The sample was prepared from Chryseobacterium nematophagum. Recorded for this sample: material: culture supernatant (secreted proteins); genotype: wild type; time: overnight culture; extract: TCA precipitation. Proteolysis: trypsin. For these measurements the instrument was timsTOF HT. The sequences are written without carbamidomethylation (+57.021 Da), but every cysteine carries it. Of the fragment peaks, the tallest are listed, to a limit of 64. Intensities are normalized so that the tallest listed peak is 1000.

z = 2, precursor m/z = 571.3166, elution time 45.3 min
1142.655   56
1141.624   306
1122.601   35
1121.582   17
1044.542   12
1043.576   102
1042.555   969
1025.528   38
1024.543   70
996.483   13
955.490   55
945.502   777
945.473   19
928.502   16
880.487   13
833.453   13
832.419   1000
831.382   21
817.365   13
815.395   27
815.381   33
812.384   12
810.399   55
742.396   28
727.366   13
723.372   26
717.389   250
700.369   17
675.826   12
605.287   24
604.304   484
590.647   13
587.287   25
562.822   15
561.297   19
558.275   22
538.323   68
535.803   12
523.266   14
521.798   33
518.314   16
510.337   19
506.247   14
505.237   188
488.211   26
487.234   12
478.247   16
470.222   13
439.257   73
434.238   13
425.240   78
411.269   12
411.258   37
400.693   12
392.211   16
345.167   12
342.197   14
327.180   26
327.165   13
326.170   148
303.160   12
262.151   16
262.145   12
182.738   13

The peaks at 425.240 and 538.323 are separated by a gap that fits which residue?
Gap: 113.083 | Match: leucine or isoleucine (L/I) | Residue mass: 113.084

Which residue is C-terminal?
R, arginine.

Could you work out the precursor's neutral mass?
1140.619 Da = 2 × (m/z − 1.00728).

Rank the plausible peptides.
VPLDIVNESR [confident, 99%]

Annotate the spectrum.
262.15: y2
326.17: int(PLD)
425.24: b4
439.26: int(PLDI)
488.21: y4-NH3
505.24: y4
538.32: b5
604.30: y5
700.37: y6-NH3
717.39: y6
815.40: y7-NH3
832.42: y7
880.49: b8
945.50: y8
1024.54: y9-H2O
1025.53: y9-NH3
1042.56: y9
1141.62: prec

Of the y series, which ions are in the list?
y2, y4, y5, y6, y7, y8 and y9.